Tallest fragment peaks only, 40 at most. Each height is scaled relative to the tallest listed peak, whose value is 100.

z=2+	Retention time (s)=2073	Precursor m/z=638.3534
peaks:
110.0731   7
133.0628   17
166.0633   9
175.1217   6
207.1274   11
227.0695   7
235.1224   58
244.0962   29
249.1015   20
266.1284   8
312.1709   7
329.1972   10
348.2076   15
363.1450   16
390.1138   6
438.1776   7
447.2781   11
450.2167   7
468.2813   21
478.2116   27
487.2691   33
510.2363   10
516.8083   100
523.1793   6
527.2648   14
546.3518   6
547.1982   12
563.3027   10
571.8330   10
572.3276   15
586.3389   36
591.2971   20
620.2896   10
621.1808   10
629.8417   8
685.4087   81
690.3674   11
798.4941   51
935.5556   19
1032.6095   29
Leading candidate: DQPHIVVGTPGR (99%)
Modifications: none | Molecular formula: C55H90N18O17 | Theoretical neutral mass: 1274.6731 Da | Mass error: +15.0 ppm | Intensity explained: 81% | Backbone bonds with an ion: 8 of 11 | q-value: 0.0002 | Observed mass: 1274.692 Da | Order not fixed by the main ion series: D1-Q2, G8-T9, P10-G11
What each peak is: 175.1217 = y1+, 329.1972 = y3+, 487.2691 = y5+, 586.3389 = y6+, 685.4087 = y7+, 798.4941 = y8+, 935.5556 = y9+, 468.2813 = y9++, 1032.6095 = y10+, 516.8083 = y10++, 244.0962 = b2+, 478.2116 = b4+, 591.2971 = b5+, 690.3674 = b6+, 312.1709 = y3-NH3+, 571.8330 = y11-H2O++, 572.3276 = y11-NH3++, 227.0695 = b2-NH3+, 450.2167 = a4+, 563.3027 = a5+, 629.8417 = parent-NH3++, 207.1274 = int PH-CO, 235.1224 = int PH, 348.2076 = int PHI, 447.2781 = int PHIV, 110.0731 = H immonium

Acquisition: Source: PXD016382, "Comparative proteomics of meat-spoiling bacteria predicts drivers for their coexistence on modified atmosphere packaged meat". Sample details: material: bacterial cells; medium: meat simulation medium; time: exponential growth phase. For digestion, trypsin was used. Instrument = Q Exactive HF-X; fragmentation = HCD.